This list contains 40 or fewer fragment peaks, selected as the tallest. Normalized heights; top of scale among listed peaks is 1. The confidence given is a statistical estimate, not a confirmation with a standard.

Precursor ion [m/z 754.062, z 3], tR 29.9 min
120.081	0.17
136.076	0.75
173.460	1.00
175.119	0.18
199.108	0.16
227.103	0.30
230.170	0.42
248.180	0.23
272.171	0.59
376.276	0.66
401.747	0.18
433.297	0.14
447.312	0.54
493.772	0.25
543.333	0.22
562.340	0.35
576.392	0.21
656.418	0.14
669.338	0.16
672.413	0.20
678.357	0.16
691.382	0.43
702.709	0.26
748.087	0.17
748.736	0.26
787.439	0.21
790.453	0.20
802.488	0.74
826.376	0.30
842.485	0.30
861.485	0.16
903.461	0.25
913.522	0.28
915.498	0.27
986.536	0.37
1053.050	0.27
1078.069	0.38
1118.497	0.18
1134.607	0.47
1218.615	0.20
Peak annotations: {"imm Y": 136.076, "whole tag": 230.170, "y(1)": 376.276, "y(2)": 447.312, "y(3)": 562.340, "b(4)": 672.413, "y(4)": 691.382, "b(5)": 787.439, "y(5)": 790.453, "y(6)": 861.485, "b(6)": 915.498, "b(7)": 986.536, "b(9)-18": 1218.615}
Ranked matches: {"(+229.16)-DLTLDQAYSYAVEN(+0.98)AK(+229.16)": 0.99}
Molecular formula: C95[13C]8H160N20[15N]2O34 | Calculated monoisotopic mass: 2259.1676 Da | From protein: Tryptophan--tRNA ligase, cytoplasmic (WARS1, P23381) | Position in protein: 205-220 | Organism: Homo sapiens | Observed mass: 2259.164 Da

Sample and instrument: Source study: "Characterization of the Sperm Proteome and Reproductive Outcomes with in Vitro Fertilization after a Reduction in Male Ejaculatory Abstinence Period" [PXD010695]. This sample is of Homo sapiens origin. Sample conditions: material: sperm from semen; clinical group: normal. The proteins were cleaved with trypsin. Acquired on Orbitrap Fusion with HCD.